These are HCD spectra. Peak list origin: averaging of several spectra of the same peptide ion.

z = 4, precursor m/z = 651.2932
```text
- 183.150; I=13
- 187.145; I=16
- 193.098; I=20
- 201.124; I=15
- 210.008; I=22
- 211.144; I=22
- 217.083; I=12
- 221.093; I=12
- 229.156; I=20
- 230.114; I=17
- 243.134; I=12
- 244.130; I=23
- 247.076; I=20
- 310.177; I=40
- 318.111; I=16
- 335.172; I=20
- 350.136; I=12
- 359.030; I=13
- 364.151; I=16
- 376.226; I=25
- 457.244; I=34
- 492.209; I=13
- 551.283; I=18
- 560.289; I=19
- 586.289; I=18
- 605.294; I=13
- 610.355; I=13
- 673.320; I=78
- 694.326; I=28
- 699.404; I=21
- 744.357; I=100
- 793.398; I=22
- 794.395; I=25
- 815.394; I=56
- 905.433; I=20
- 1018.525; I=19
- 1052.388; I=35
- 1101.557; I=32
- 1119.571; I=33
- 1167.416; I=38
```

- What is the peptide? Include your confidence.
  AAGYELGKDITLAM(ox)DC(cys)AASEFYK
Confidence: near certain
Other possibilities: n/a

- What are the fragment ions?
  y6+ = 744.36, y5+ = 673.32, y7+ = 815.39, y2+ = 310.18, y3+ = 457.24, b11+ = 1119.57, b11-H2O+ = 1101.56, internal KD = 244.13, b9+ = 905.43, internal GY-CO = 193.10, b10+ = 1018.53, b11++ = 560.29, y4+ = 586.29, b11-H2O++ = 551.28, internal AAS = 230.11, internal SEF = 364.15, b6+ = 605.29, b5+ = 492.21, internal EL = 243.13, internal GY = 221.09, internal GYE = 350.14, internal SE = 217.08

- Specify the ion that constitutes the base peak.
  Peak m/z 744.357 -> y6+: the last 6 residues (ASEFYK), charge 1+.